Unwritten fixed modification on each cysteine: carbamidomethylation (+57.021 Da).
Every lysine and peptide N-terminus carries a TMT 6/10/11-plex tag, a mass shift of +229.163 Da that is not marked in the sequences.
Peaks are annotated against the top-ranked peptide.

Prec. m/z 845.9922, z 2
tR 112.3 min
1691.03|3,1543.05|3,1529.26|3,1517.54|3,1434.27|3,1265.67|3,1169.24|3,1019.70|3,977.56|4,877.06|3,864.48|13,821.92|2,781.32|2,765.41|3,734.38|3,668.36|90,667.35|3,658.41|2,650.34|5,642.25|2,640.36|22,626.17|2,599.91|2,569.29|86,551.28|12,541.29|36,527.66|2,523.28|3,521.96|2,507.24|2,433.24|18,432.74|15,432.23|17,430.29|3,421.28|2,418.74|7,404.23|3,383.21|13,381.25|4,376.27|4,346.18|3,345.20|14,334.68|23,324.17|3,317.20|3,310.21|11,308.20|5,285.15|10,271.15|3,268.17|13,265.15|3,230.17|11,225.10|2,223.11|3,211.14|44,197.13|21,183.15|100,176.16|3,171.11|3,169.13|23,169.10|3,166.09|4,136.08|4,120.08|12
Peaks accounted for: y1 +F (166.09); y2 +G (223.11); y4 +PI (433.24); b1 +D (345.20); b2 +S (432.23); b3 +H (569.29); b4 +V (668.36); b5 +P (765.41); b6 +V (864.48); b7 +L (977.56); b3-H2O (551.28); b4-H2O (650.34); a1 (317.20); a2 (404.23); a3 (541.29); a4 (640.36); internal-AP (169.10); internal-VP-CO (169.13); internal-IG (171.11); internal-PL-CO (183.15); internal-VP (197.13); internal-PL (211.14); internal-SH (225.10); internal-PIG (268.17); internal-PLP (308.20); internal-PVL (310.21); internal-SHV (324.17); internal-PVLA (381.25); internal-PLPI (421.28); imm F (120.08); whole tag (230.17)
ID: DSHVPVLAPLPIGF (99%)
PTMs: only the fixed ones
Theoretical neutral mass: 1689.9657 Da
Precursor mass error: +2.5 ppm
Intensity explained: 80%
Neutral mass: 1689.970 Da
Cleavage: one end was not made by the enzyme
Order taken from the database: A8-L10, P11-I12

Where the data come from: Proteins were digested with trypsin. MS2 spectra: HCD, acquired on Q Exactive.